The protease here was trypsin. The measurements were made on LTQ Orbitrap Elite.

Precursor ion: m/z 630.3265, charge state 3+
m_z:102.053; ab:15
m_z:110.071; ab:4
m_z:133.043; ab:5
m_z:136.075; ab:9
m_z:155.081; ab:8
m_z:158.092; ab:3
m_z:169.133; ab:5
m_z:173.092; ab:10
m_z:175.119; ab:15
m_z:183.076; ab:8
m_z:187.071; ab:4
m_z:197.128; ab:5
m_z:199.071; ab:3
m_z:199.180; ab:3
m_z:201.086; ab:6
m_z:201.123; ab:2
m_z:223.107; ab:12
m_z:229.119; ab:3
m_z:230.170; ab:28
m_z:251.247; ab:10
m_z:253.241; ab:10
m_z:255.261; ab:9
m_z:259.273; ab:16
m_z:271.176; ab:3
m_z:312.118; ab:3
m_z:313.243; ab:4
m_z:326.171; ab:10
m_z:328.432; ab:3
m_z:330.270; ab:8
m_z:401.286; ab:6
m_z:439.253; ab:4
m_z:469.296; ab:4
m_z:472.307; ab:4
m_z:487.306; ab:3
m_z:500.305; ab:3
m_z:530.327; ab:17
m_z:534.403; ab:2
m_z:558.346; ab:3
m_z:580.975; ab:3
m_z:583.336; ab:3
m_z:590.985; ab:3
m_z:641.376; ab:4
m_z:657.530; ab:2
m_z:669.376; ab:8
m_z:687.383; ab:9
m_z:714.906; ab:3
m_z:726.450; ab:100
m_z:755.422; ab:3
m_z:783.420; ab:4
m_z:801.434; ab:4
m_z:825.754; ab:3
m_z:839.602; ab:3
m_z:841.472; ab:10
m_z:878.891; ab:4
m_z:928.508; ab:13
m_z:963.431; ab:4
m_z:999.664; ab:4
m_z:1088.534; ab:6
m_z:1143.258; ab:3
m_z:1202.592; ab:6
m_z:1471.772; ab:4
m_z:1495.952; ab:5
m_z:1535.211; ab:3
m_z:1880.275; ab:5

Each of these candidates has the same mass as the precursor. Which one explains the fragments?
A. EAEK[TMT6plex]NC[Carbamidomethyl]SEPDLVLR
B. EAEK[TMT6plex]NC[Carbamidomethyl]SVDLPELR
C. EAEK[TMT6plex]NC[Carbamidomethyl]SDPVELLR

Answer: C, EAEK[TMT6plex]NC[Carbamidomethyl]SDPVELLR. A count of matched b and y ions gives 8 for A, 8 for B and 11 for C.

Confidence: firm
Peak assignments:
- 175.119: y(1)+
- 401.286: y(3)+
- 530.327: y(4)+
- 726.450: y(6)+
- 841.472: y(7)+
- 928.508: y(8)+
- 1088.534: y(9)+
- 1202.592: y(10)+
- 201.086: b(2)+
- 687.383: b(4)+
- 801.434: b(5)+
- 158.092: y(1)-NH3+
- 271.176: y(2)-NH3+
- 183.076: b(2)-H2O+
- 312.118: b(3)-H2O+
- 669.376: b(4)-H2O+
- 783.420: b(5)-H2O+
- 102.053: a(1)+
- 173.092: a(2)+
- 169.133: int PV-CO
- 197.128: int PV
- 201.123: int VE-CO
- 229.119: int VE
- 326.171: int PVE
- 439.253: int PVEL
- 469.296: int EK[TMT6plex]-H2O
- 472.307: int K[TMT6plex]N
- 487.306: int EK[TMT6plex]
- 558.346: int AEK[TMT6plex]
- 133.043: immonium C(cam)
- 230.170: whole tag